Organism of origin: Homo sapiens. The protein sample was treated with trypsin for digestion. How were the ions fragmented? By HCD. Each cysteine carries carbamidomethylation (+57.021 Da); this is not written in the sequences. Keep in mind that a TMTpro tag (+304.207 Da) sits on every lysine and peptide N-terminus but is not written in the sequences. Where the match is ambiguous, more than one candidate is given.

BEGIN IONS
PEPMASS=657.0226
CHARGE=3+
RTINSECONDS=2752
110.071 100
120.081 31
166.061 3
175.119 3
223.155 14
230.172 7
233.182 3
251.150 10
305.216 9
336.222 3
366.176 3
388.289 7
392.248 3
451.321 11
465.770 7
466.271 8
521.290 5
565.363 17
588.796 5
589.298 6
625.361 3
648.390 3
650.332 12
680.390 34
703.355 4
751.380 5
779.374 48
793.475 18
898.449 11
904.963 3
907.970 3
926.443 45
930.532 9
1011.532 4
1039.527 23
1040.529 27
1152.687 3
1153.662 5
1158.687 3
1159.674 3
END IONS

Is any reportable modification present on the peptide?
Yes. To be listed: deamidation on N9.

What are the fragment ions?
110.071 -> imm. H, 120.081 -> imm. F, 223.155 -> int. IH-CO, 251.150 -> int. IH, 305.216 -> tag ion, 366.176 -> int. HIN[+0.9840], 392.248 -> b1, 451.321 -> y1, 465.770 -> y5++, 466.271 -> y5++ isotope, 521.290 -> b2, 565.363 -> y2, 588.796 -> b7++, 589.298 -> b7++ isotope, 650.332 -> b3, 680.390 -> y3, 751.380 -> a4, 779.374 -> b4, 793.475 -> y4, 898.449 -> a5, 926.443 -> b5, 930.532 -> y5, 1011.532 -> a6, 1039.527 -> b6, 1040.529 -> b6 isotope

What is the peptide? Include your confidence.
SEEEFIHIN[+0.9840]NK
Certainty: almost certain

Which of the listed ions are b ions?
b1, b2, b3, b4, b5, b6 and b7.

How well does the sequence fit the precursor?
Calc. m/z 657.0223, error +0.5 ppm.

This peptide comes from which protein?
Lysine--tRNA ligase (KARS1, Q15046), residues 165 to 175.

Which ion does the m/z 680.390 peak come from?
At m/z 680.390 the ion is y3, which denotes the last 3 residues (NNK), charge 1+.